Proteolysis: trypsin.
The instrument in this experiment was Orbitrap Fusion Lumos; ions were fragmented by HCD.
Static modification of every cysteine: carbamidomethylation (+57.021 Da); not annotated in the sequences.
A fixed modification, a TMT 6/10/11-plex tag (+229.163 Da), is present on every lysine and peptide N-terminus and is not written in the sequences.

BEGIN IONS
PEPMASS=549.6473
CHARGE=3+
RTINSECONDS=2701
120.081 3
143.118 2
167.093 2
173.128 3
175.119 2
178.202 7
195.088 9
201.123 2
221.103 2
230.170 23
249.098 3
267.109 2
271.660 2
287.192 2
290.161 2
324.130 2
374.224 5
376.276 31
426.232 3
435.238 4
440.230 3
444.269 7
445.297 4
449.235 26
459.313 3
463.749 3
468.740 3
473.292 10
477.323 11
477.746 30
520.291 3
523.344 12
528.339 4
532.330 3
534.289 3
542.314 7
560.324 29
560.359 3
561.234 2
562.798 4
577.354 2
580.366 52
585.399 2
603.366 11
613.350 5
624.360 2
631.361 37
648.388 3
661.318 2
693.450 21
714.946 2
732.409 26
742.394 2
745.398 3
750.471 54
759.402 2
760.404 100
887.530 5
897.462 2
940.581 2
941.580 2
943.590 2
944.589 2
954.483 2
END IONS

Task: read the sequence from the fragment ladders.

The precursor's neutral mass is 1645.920 Da, given m/z 549.6473 and charge 3+.

y series, C-terminal end first, starting from the mass of water plus a proton (19.018):
y1 376.276: +357.258 = K(+229.16)
y2 523.344: +147.068 = F
y3 580.366: +57.022 = G
y4 693.450: +113.084 = L/I
y5 750.471: +57.021 = G
y6 887.530: +137.059 = H
Final y -> MH+: 759.40 = a stretch of undetermined residues

b ladder, read from the N-terminal end, beginning with a proton (1.007):
b1 287.192: +286.185 = G with the terminal +229.16
b2 374.224: +87.032 = S
b3 473.292: +99.068 = V
b4 560.324: +87.032 = S
b5 631.361: +71.037 = A
b6 760.404: +129.043 = E
b7 897.462: +137.058 = H
b8 954.483: +57.021 = G

Result: GSVSAEHGLGFK, 1645.919 Da (calculated). The mass differences alone cannot distinguish L from I.

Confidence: near certain
Fragment assignments:
  120.08 imm. F
  167.09 internal-HG-CO
  195.09 internal-HG
  230.17 tag ion
  249.10 internal-EH-H2O
  267.11 internal-EH
  287.19 b1
  324.13 internal-EHG
  374.22 b2
  376.28 y1
  440.23 b7-H2O²⁺
  444.27 y6²⁺
  445.30 a3
  449.24 b7²⁺
  468.74 b8-H2O²⁺
  473.29 b3
  477.75 b8²⁺
  523.34 y2
  532.33 a4
  534.29 b9²⁺
  542.31 b4-H2O
  560.32 b4
  562.80 b10²⁺
  580.37 y3
  603.37 a5
  613.35 b5-H2O
  631.36 b5
  693.45 y4
  732.41 a6
  742.39 b6-H2O
  750.47 y5
  760.40 b6
  887.53 y6
  897.46 b7
  954.48 b8